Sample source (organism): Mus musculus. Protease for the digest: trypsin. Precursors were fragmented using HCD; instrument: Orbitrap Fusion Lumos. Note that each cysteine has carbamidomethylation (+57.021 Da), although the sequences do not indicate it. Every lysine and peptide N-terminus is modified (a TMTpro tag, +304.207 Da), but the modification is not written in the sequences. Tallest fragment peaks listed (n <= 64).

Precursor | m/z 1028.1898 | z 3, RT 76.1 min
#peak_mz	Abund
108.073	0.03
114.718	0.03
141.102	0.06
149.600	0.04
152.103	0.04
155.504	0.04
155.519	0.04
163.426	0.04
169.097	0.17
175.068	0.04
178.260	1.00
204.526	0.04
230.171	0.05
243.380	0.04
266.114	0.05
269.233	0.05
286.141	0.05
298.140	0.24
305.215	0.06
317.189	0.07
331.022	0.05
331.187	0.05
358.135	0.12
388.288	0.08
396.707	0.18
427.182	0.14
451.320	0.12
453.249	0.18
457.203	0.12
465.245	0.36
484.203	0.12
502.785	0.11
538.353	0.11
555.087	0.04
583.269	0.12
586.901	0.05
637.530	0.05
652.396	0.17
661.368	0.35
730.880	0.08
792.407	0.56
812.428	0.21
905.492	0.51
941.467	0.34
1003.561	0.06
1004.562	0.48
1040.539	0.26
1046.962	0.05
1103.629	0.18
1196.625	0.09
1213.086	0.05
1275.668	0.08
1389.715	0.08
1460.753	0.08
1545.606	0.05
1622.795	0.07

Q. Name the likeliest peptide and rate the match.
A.
1. CPVMLVVGDNAPAEEGVVECNSK 99%

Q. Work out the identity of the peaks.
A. int(AP-CO) = 141.102 | int(AP) = 169.097 | int(EGV) = 286.141 | int(PAE) = 298.140 | tag ion = 305.215 | int(GDNA) = 358.135 | int(PAEE) = 427.182 | y1 = 451.320 | b1 = 465.245 | int(PAEEG) = 484.203 | y2 = 538.353 | int(PAEEGV) = 583.269 | y3 = 652.396 | b3 = 661.368 | b4 = 792.407 | y4 = 812.428 | b5 = 905.492 | y5 = 941.467 | b6 = 1004.562 | y6 = 1040.539 | b7 = 1103.629 | y8 = 1196.625 | b9 = 1275.668 | b10 = 1389.715 | b11 = 1460.753 | y12 = 1622.795

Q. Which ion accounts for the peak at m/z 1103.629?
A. m/z 1103.629 is assigned as b7, that is, the first 7 residues (CPVMLVV), charge 1+.

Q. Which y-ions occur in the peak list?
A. y1, y2, y3, y4, y5, y6, y8 and y12.

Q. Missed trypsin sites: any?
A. The peptide contains none.

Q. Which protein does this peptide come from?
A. Protein NDRG4 (Ndrg4, Q8BTG7), residues 227 to 249.